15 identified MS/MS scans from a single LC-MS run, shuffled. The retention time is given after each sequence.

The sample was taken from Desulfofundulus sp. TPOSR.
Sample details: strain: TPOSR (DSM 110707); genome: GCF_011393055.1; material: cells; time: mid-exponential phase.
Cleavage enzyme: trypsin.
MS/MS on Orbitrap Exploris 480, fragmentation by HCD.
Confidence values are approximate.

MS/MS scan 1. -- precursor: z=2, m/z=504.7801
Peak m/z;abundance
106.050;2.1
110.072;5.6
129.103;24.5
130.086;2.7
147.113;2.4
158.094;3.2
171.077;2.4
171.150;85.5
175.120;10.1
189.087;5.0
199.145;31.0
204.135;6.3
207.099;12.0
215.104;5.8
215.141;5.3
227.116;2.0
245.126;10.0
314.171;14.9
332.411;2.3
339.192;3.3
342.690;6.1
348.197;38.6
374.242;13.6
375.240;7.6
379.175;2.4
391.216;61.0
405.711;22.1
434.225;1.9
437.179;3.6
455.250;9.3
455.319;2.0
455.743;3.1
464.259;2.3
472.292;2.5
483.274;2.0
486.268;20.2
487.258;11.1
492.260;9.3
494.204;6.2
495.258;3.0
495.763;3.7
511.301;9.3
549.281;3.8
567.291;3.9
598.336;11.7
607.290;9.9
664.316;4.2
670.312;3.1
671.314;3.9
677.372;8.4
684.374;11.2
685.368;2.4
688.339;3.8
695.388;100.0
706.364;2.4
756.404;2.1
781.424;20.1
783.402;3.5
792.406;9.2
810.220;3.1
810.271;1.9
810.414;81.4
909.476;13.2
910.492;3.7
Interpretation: VVDPSHGIGK (99%)
Marked peaks: 110.072 Imm-H, 129.103 y1-H2O, 130.086 y1-NH3, 147.113 y1, 171.150 a2, 199.145 b2, 204.135 y2, 215.104 internal VD, 314.171 b3, 339.192 y7-H2O^2+, 348.197 y7^2+, 374.242 y4, 379.175 internal PSHG, 405.711 y8^2+, 437.179 internal DPSH, 455.250 y9^2+, 492.260 internal PSHGI, 511.301 y5, 549.281 internal PSHGIG, 598.336 y6, 677.372 y7-H2O, 695.388 y7, 792.406 y8-H2O, 810.414 y8, 909.476 y9
tR = 9.9 min

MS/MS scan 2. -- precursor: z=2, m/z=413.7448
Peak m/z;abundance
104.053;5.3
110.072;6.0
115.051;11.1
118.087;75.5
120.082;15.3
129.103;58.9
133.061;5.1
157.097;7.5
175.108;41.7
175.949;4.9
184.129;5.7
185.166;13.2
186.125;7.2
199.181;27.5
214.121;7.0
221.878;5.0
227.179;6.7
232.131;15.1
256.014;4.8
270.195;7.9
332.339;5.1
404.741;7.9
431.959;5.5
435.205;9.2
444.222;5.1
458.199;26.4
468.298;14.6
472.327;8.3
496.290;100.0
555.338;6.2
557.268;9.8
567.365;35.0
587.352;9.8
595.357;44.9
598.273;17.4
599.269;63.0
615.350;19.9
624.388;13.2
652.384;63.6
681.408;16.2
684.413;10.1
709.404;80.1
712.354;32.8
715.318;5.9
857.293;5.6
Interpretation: RLPEVGGV (98%)
Marked peaks: 115.051 internal GG, 118.087 y1, 157.097 y2-H2O, 175.108 y2, 214.121 y3-H2O, 232.131 y3, 270.195 b2, 404.741 prec-H2O^2+, 468.298 a4, 496.290 b4, 567.365 a5, 595.357 b5, 624.388 a6, 652.384 b6, 681.408 a7, 709.404 b7
tR = 21.0 min

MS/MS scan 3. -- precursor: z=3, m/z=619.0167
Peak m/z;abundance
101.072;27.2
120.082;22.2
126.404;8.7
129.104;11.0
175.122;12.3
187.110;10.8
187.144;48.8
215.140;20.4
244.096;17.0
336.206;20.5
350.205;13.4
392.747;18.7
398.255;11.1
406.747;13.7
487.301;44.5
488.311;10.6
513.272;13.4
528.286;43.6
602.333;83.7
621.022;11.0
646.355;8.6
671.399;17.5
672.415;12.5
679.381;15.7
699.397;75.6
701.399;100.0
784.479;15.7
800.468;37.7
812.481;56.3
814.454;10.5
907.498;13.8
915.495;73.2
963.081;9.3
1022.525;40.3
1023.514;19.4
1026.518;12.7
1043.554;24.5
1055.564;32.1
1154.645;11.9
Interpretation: GLRAPGFLQDVVDAQIR (99%)
Marked peaks: 101.072 Imm-Q, 120.082 Imm-F, 175.122 y1, 244.096 internal QD, 350.205 b7^2+, 398.255 b4, 406.747 b8^2+, 487.301 y4, 513.272 y9-H2O^2+, 528.286 b10^2+, 602.333 y5, 671.399 a7, 699.397 b7, 701.399 y6, 800.468 y7, 812.481 b8, 915.495 y8, 1026.518 y9-NH3, 1043.554 y9, 1055.564 b10, 1154.645 b11
tR = 37.7 min

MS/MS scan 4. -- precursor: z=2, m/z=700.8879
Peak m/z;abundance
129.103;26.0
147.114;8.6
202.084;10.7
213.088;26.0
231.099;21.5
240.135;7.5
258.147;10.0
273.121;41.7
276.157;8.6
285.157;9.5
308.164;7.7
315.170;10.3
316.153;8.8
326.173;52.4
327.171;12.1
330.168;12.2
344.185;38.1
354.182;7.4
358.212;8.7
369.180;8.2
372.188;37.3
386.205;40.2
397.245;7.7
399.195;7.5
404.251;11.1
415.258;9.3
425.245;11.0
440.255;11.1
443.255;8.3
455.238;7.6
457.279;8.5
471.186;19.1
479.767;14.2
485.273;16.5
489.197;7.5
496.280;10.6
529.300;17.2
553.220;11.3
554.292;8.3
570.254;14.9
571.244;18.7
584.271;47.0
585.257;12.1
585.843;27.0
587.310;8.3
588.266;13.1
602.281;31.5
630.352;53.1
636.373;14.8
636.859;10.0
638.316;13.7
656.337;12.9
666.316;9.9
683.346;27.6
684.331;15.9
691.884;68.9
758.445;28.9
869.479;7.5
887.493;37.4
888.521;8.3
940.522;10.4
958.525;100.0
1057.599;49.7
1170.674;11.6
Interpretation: ETLVAEKPEKEK (99%)
Marked peaks: 129.103 y1-H2O, 147.114 y1, 213.088 b2-H2O, 231.099 b2, 258.147 y2-H2O, 276.157 y2, 326.173 b3-H2O, 344.185 b3, 404.251 y3, 415.258 a4, 425.245 b4-H2O, 443.255 b4, 479.767 y8^2+, 496.280 b5-H2O, 529.300 y9^2+, 585.843 y10^2+, 630.352 y5, 636.373 y11^2+, 691.884 prec-H2O^2+, 758.445 y6, 869.479 y7-H2O, 887.493 y7, 940.522 y8-H2O, 958.525 y8, 1057.599 y9, 1170.674 y10
tR = 9.0 min

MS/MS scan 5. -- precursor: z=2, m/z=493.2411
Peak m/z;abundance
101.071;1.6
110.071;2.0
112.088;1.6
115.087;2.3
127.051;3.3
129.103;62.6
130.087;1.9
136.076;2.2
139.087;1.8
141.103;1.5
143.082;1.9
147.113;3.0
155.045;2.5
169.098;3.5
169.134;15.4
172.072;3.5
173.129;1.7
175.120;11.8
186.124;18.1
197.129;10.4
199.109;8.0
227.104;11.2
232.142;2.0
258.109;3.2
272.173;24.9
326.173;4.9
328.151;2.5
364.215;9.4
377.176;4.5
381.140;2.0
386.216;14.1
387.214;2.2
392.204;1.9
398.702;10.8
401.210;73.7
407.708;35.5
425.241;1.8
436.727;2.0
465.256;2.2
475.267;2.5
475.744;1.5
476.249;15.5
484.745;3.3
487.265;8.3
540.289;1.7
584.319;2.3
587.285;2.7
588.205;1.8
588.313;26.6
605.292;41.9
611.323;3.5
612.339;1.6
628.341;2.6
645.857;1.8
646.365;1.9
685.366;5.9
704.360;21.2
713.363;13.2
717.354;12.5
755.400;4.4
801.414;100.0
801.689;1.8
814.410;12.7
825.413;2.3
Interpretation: GNPETTPGGR (99%)
Marked peaks: 112.088 Imm-R-NH3, 155.045 b2-NH3, 172.072 b2, 175.120 y1, 232.142 y2, 328.151 internal PET, 381.140 b4-NH3, 386.216 y4, 398.702 y8-H2O^2+, 407.708 y8^2+, 487.265 y5, 588.313 y6, 717.354 y7, 814.410 y8
tR = 6.9 min

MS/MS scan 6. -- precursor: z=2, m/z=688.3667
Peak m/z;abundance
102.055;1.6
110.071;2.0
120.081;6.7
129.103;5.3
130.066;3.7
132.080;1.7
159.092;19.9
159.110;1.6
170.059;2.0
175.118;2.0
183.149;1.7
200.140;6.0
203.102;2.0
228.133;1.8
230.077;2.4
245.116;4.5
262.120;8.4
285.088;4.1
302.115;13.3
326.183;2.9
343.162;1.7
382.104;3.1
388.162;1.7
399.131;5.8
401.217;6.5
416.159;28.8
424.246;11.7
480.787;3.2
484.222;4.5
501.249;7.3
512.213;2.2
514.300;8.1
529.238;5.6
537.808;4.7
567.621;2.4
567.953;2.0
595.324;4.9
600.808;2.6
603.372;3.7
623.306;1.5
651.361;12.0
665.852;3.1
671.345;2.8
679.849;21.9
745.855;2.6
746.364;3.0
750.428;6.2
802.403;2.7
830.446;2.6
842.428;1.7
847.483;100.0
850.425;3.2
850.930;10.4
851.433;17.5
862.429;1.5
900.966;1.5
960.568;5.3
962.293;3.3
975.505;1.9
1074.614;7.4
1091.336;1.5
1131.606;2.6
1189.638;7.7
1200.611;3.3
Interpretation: WDNLPVHLRPE (99%)
Marked peaks: 102.055 Imm-E, 110.071 Imm-H, 159.092 Imm-W, 200.140 internal NL-CO, 228.133 internal NL, 230.077 internal DN, 245.116 y2, 302.115 b2, 326.183 y5^2+, 343.162 internal DNL, 388.162 a3, 399.131 b3-NH3, 401.217 y3, 416.159 b3, 424.246 y7^2+, 480.787 y8^2+, 501.249 a4, 512.213 b4-NH3, 514.300 y4, 529.238 b4, 537.808 y9^2+, 595.324 y10^2+, 603.372 internal PVHLR, 651.361 y5, 679.849 prec-NH3^2+, 750.428 y6, 830.446 y7-NH3, 847.483 y7, 862.429 b7, 960.568 y8, 975.505 b8, 1074.614 y9, 1131.606 b9, 1189.638 y10
tR = 26.6 min

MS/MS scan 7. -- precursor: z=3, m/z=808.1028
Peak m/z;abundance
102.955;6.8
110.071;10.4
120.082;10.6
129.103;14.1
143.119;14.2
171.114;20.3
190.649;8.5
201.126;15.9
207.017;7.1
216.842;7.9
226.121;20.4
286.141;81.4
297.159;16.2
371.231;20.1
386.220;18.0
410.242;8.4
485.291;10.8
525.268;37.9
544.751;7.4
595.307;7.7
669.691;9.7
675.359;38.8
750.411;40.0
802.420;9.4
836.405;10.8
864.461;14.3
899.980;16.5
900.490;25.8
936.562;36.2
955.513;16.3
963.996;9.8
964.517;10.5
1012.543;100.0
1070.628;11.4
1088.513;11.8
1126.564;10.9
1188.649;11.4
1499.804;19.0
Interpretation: GLDIPQAIDPVDHDPIQIVPNR (99%)
Marked peaks: 110.071 Imm-H, 143.119 a2, 171.114 b2, 226.121 internal PQ, 286.141 b3, 297.159 internal PQA, 386.220 y3, 410.242 internal IPQA, 485.291 y4, 525.268 internal PQAID, 750.411 y13^2+, 802.420 prec-NH3^3+, 864.461 y15^2+, 899.980 y16^2+, 936.562 y8, 955.513 y17-NH3^2+, 963.996 y17^2+, 1012.543 y18^2+, 1188.649 y10, 1499.804 y13
tR = 36.3 min

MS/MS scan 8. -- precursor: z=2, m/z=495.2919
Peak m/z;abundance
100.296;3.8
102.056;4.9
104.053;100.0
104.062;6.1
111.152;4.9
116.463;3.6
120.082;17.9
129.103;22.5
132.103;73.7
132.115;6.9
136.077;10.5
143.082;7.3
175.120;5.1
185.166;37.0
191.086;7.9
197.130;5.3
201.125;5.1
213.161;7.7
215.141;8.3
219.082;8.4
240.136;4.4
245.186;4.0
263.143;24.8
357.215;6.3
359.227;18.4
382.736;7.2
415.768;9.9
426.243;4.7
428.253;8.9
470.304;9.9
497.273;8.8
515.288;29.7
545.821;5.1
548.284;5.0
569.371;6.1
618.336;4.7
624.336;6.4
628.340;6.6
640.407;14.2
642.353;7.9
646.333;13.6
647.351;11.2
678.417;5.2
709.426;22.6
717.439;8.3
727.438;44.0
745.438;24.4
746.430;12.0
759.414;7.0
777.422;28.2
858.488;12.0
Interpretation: LVKEVASML (99%)
Marked peaks: 102.056 Imm-E, 104.053 Imm-M, 132.103 y1, 185.166 a2, 191.086 internal SM-CO, 213.161 b2, 219.082 internal SM, 263.143 y2, 357.215 internal VKE, 428.253 internal KEVA, 470.304 b4, 569.371 b5, 640.407 b6, 709.426 b7-H2O, 727.438 b7, 759.414 y7-H2O, 777.422 y7, 858.488 b8
tR = 28.7 min

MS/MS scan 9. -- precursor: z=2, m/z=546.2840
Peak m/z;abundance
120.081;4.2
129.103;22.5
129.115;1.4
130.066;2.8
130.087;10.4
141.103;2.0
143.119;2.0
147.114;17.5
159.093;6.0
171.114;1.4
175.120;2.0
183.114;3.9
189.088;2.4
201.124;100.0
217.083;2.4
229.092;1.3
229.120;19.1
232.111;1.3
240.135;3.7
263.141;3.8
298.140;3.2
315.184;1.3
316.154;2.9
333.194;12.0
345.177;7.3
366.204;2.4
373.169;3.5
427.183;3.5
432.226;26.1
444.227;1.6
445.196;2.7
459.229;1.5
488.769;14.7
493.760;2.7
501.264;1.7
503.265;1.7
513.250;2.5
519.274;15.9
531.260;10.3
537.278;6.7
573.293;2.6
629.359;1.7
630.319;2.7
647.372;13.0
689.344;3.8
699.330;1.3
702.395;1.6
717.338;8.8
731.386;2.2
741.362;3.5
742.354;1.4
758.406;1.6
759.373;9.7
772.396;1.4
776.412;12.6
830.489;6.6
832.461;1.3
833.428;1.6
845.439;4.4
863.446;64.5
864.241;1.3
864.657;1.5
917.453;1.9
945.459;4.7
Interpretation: DLSEKWWK (99%)
Marked peaks: 129.103 y1-H2O, 130.087 y1-NH3, 147.114 y1, 159.093 Imm-W, 189.088 internal SE-CO, 201.124 a2, 217.083 internal SE, 229.120 b2, 298.140 b3-H2O, 315.184 y2-H2O, 316.154 b3, 333.194 y2, 345.177 internal SEK, 373.169 internal WW, 427.183 b4-H2O, 432.226 y6^2+, 444.227 internal EKW, 445.196 b4, 488.769 y7^2+, 501.264 y3-H2O, 519.274 y3, 531.260 internal SEKW, 537.278 prec-H2O^2+, 573.293 b5, 629.359 y4-H2O, 647.372 y4, 741.362 b6-H2O, 758.406 y5-H2O, 759.373 b6, 776.412 y5, 845.439 y6-H2O, 863.446 y6, 917.453 a7, 945.459 b7
tR = 26.7 min

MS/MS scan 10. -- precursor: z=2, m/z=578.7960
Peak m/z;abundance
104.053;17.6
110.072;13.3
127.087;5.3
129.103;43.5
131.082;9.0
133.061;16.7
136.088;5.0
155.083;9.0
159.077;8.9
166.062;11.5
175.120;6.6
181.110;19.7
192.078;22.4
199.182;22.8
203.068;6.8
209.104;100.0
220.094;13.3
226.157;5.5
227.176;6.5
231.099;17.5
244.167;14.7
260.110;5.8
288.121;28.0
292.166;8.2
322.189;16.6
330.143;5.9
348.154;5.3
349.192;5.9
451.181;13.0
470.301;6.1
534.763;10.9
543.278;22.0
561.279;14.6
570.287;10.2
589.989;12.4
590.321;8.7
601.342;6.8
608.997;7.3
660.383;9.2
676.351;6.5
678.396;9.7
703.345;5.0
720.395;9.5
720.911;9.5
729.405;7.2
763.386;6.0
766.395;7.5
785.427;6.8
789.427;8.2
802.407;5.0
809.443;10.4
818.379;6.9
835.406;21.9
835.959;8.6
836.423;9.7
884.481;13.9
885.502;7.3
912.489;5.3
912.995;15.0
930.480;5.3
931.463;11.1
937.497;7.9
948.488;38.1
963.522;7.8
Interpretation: AHIDKLMQSN (99%)
Marked peaks: 104.053 Imm-M, 110.072 Imm-H, 133.061 y1, 181.110 a2, 203.068 y2-NH3, 209.104 b2, 220.094 y2, 260.110 internal MQ, 322.189 b3, 330.143 y3-H2O, 348.154 y3, 470.301 internal IDKL, 534.763 y9-NH3^2+, 543.278 y9^2+, 570.287 prec-NH3^2+, 660.383 b6-H2O, 678.396 b6, 703.345 y6-NH3, 809.443 b7, 818.379 y7-NH3, 835.406 y7, 930.480 y8-H2O, 931.463 y8-NH3, 937.497 b8, 948.488 y8
tR = 12.4 min

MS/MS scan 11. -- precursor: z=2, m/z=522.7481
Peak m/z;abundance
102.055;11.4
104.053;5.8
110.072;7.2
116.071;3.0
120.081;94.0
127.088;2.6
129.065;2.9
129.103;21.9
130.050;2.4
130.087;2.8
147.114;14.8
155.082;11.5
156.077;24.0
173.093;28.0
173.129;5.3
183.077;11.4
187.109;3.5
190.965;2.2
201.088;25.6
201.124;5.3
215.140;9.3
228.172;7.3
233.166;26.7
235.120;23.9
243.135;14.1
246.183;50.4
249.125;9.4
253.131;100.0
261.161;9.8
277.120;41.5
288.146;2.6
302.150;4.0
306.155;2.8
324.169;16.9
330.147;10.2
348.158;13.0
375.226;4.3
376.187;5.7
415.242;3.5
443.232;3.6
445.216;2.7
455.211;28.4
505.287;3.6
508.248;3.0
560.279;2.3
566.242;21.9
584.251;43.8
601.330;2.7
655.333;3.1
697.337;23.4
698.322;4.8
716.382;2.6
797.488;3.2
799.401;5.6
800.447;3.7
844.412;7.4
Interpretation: EAFLEMAPH (99%)
Marked peaks: 102.055 a1, 104.053 Imm-M, 110.072 Imm-H, 120.081 Imm-F, 156.077 y1, 173.093 a2, 183.077 b2-H2O, 201.088 b2, 215.140 internal LE-CO, 233.166 internal FL-CO, 235.120 y2-H2O, 243.135 internal LE, 253.131 y2, 261.161 internal FL, 306.155 y3-H2O, 324.169 y3, 330.147 b3-H2O, 348.158 b3, 443.232 b4-H2O, 445.216 internal LEMA, 455.211 y4, 566.242 y5-H2O, 584.251 y5, 697.337 y6, 844.412 y7
tR = 28.7 min

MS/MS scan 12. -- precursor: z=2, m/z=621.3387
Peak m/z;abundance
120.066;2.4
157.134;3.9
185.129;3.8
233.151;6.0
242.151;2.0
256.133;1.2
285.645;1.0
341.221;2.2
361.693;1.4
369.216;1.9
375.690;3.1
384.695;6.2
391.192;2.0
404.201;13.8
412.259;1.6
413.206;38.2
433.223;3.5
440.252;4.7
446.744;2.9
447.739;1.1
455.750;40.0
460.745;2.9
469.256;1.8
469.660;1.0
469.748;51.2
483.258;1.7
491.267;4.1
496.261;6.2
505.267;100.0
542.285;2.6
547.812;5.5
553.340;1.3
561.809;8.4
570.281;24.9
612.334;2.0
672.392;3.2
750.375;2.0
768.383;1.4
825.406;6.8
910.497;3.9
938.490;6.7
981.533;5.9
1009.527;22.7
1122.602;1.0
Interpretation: RFEHPTGIAIT (85%); or REFHPTGIAIT (15%)
Marked peaks (top candidate): 120.066 y1, 157.134 internal IA-CO, 185.129 internal IA, 233.151 y2, 242.151 internal GIA, 256.133 internal PTG, 369.216 internal PTGI, 375.690 b6-H2O^2+, 384.695 b6^2+, 404.201 b7-H2O^2+, 413.206 b7^2+, 433.223 b3, 440.252 internal PTGIA, 460.745 b8-H2O^2+, 469.748 b8^2+, 496.261 b9-H2O^2+, 505.267 b9^2+, 542.285 a4, 553.340 internal PTGIAI, 561.809 b10^2+, 570.281 b4, 612.334 prec-H2O^2+, 672.392 y7, 750.375 b6-H2O, 768.383 b6, 825.406 b7, 910.497 a8, 938.490 b8, 981.533 a9, 1009.527 b9, 1122.602 b10
tR = 18.9 min

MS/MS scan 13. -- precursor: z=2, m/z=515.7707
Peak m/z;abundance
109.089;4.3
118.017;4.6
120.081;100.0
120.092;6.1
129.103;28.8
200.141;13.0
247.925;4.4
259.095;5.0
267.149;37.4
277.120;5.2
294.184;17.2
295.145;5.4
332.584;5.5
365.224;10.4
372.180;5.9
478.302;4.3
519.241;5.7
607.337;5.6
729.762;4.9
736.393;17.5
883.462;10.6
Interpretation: FFEELFAK (99%)
Marked peaks: 120.081 Imm-F, 129.103 y1-H2O, 200.141 y2-H2O, 259.095 internal EE, 267.149 a2, 277.120 internal FE, 295.145 b2, 365.224 y3, 372.180 internal EEL, 478.302 y4, 607.337 y5, 736.393 y6, 883.462 y7
tR = 35.4 min

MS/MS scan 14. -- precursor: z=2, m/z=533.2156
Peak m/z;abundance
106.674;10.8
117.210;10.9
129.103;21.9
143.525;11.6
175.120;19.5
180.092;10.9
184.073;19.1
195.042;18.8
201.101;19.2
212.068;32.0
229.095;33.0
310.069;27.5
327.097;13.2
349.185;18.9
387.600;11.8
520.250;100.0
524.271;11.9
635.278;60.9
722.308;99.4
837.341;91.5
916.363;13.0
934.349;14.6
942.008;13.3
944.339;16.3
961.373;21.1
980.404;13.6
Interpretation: NNDSDGNSSR (99%)
Marked peaks: 175.120 y1, 201.101 a2, 212.068 b2-NH3, 229.095 b2, 327.097 b3-NH3, 349.185 y3, 520.250 y5, 635.278 y6, 722.308 y7, 837.341 y8, 934.349 y9-NH3
tR = 6.6 min

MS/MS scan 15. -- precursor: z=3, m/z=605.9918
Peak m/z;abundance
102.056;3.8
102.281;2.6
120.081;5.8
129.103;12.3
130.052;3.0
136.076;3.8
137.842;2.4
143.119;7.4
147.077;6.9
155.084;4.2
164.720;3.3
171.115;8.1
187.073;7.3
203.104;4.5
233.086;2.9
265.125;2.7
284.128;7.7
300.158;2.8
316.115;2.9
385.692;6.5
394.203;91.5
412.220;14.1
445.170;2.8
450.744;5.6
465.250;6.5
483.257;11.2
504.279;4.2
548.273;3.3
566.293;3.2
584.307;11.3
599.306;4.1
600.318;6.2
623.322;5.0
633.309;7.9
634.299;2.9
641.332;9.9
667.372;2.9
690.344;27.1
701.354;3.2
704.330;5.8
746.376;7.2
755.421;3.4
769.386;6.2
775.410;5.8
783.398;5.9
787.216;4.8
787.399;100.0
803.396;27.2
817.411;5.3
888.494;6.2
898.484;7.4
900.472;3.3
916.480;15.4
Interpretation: VAIGEEFGLLPGEKATGQ (99%)
Marked peaks: 102.056 Imm-E, 120.081 Imm-F, 130.052 y1-NH3, 143.119 a2, 147.077 y1, 155.084 internal PG, 171.115 b2, 187.073 y2-NH3, 284.128 internal PGE, 300.158 internal IGE, 316.115 internal GEE, 385.692 y8-NH3^2+, 394.203 y8^2+, 412.220 internal PGEK, 450.744 y9^2+, 483.257 internal PGEKA, 504.279 y5, 584.307 internal PGEKAT, 599.306 b6, 600.318 prec-NH3^3+, 690.344 y7, 746.376 b7, 769.386 y8-H2O, 787.399 y8, 803.396 b8, 916.480 b9
tR = 34.3 min